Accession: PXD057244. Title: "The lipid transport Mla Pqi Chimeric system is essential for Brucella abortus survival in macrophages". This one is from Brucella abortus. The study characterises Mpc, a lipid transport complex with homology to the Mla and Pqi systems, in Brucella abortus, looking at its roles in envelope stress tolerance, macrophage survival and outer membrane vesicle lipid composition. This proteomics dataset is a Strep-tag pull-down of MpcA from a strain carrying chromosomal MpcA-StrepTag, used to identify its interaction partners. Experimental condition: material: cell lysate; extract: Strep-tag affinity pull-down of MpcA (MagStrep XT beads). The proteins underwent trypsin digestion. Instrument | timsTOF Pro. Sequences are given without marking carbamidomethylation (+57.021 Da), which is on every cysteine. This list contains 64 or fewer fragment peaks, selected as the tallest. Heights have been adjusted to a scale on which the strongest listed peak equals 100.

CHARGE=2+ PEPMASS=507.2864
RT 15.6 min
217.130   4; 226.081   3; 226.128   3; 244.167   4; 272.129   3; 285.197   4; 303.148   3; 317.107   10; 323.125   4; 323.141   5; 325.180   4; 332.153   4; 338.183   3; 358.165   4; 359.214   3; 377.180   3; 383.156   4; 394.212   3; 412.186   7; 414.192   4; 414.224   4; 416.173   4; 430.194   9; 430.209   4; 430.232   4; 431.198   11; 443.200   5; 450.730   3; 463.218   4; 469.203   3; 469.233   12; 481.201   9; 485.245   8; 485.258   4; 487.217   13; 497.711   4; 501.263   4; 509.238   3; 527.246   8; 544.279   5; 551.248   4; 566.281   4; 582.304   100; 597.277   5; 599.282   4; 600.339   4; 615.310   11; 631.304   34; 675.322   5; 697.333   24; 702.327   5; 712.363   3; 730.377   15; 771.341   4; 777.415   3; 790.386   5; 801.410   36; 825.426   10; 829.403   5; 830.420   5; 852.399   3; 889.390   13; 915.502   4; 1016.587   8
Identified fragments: {"y8": 801.410, "y6": 631.304, "y7": 730.377, "y5-17": 527.246, "y5": 544.279, "y4": 430.232, "y7-18": 712.363}
Top hit: VIAVSNDKPA
Posterior probability: 0.99
Matched intensity: 20%
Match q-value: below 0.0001
Protein: Anthranilate phosphoribosyltransferase (trpD, Q57CZ9)
Neutral mass: 1012.558 Da
Order taken from the database: V1-I2, D7-A10
Probably mixed in: GEKDPFYR (2+), giving y2 338.183, b4 430.194, y4 582.304, y5 697.333, y6 825.426